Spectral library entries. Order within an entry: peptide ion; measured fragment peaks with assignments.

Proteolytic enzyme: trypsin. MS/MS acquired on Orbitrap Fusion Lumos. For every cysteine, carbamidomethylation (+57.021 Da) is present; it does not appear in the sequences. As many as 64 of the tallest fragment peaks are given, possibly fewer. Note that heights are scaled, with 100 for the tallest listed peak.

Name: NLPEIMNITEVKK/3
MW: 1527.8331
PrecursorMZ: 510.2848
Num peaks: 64
102.0545 3 immonium E
104.0523 3 immonium M
110.0707 5
120.0803 7
129.1021 27 y1-H2O
130.0858 3 y1-NH3
136.0747 2
138.0903 3
141.1021 8
147.1124 7 y1
155.1176 18
169.1323 2
173.1281 4
175.1183 2
183.1124 22
197.1282 2 internal IT-H2O
199.1073 22 internal PE-CO
200.1390 100 a2
201.1226 2
204.1347 2
214.1189 3
215.1392 6 internal IT
217.1362 3
226.1189 3
227.1021 48 internal PE
228.1344 12 b2
228.1700 2 internal VK
231.0969 3 internal TE
246.0897 2 internal MN
257.1967 3 y2-H2O
275.2070 13 y2
284.1588 2
340.1861 25 internal LPE
351.1995 2
374.2756 7 y3
403.7118 3
434.5826 3
434.9104 2
443.2336 3
477.9514 2
485.3113 2 y4-H2O
492.2647 2
503.3186 7 y4
538.8138 3
568.2477 5
571.2617 2
585.2709 11 internal PEIMN
602.8326 3 y10++
604.3674 21 y5
633.8508 2
698.3502 7 b6
717.4493 6 y6
806.4079 5
818.4672 4
831.4938 23 y7
905.4972 2
962.5295 36 y8
1075.6185 32 y9
1186.6578 5 y10-H2O
1187.6451 3
1204.6581 12 y10
1284.6838 5 y11-NH3
1301.7133 52 y11
1482.9515 3
Probability: 99%

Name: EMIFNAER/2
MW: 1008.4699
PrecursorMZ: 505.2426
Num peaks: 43
102.0548 2 a1
104.0526 1 immonium M
110.0712 2
120.0806 17 immonium F
136.0756 1
141.1022 1
158.0919 2 y1-NH3
167.0813 15
175.1187 14 y1
185.0917 18
215.0845 5
217.1364 3
233.0950 27 a2
233.1644 5
243.0793 6 b2-H2O
261.0897 17 b2
261.1560 2
262.1185 4 internal FN
269.1246 1
287.1347 2 y2-NH3
288.2030 3
304.1610 4 y2
318.6591 1 y5++
328.1685 4
333.1545 2 internal FNA
340.1620 1
356.1634 5 b3-H2O
358.1714 3 y3-NH3
374.1748 1 b3
375.1985 16 y3
472.2139 8 y4-NH3
489.2406 46 y4
500.2088 3
531.2803 2
619.2831 10 y5-NH3
636.3083 100 y5
647.2771 4
694.3510 1
732.3716 2 y6-NH3
749.3923 54 y6
841.4200 1
880.4351 3 y7
942.4684 2
Probability: 99%

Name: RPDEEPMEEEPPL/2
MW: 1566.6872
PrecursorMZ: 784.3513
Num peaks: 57
102.0548 4 immonium E
110.0708 1
126.0545 2
129.1017 1
148.1503 1
152.0563 1
173.1284 1
175.1184 1
181.0965 1
195.1122 3 internal PP
199.0705 1
199.1805 1
213.0860 1 internal PD
227.1022 2 internal EP
229.1542 51 y2
232.1396 1
241.0815 2 internal EE-H2O
253.1769 4
254.1603 7 b2
259.0921 3 internal EE
288.0979 2
308.1990 1
326.2067 100 y3
338.1366 1
358.1420 1 internal EPM
362.6634 3 b6++
369.1869 8 b3
417.1403 2
498.2280 4 b4
560.3169 1
599.2796 2 a5
610.2459 1 b5-NH3
616.2266 1 internal PMEEE
621.7528 1 b10++
627.2709 14 b5
689.3580 3
714.4487 4
724.3229 1 b6
817.4111 5
827.3699 3 a7
855.3655 10 b7
892.4043 3
893.4163 5
930.4999 4
956.4197 2
984.4074 18 b8
1068.4377 1
1085.4509 8 a9
1095.4398 1 b9-H2O
1096.4343 2
1113.4482 23 b9
1196.4888 2
1197.4681 7
1214.4949 47 a10
1224.4644 7
1242.4900 61 b10
1339.5394 2 b11
Probability: 99%